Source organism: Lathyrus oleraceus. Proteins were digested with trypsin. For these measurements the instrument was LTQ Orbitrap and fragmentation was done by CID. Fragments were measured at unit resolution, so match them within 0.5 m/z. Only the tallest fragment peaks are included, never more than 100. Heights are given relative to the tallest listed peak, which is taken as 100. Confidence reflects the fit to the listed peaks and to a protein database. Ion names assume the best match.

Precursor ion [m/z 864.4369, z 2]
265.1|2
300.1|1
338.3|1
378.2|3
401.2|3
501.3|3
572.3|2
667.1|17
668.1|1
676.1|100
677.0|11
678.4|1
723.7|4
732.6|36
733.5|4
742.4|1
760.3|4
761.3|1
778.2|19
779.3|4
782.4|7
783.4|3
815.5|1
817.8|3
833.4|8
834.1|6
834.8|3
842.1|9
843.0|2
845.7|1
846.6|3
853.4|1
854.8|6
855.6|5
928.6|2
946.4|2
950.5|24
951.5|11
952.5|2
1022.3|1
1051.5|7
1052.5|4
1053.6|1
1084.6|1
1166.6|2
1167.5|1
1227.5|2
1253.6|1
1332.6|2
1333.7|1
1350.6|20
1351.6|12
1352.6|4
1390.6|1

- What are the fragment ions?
  501.3 is y3+ | 572.3 is y4+ | 782.4 is y6+ | 950.5 is y8+ | 1051.5 is y9+ | 1166.6 is y10+ | 1350.6 is y12+ | 676.1 is y12++ | 732.6 is y13++ | 265.1 is b2+ | 378.2 is b3+ | 778.2 is b7+ | 946.4 is b9+ | 1332.6 is y12-H2O+ | 760.3 is b7-H2O+ | 855.6 is precursor-H2O++ | 779.3 is b7+ isotope | 783.4 is y6+ isotope | 951.5 is y8+ isotope | 1052.5 is y9+ isotope | 1167.5 is y10+ isotope | 1351.6 is y12+ isotope

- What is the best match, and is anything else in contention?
  * TYLPSDTPAPLAYYR [very high]

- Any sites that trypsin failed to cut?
  No.

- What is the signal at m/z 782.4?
  mz=782.4; ion=y6+; description=the last 6 residues (PLAYYR), charge 1+

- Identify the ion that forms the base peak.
  Peak at m/z 676.1, assigned y12++: the last 12 residues (PSDTPAPLAYYR), charge 2+.

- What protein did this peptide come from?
  Lipoxygenase (loxN3, B7Z177, Pisum sativum), residues 174 to 188; number of other genes with the same peptide: 1.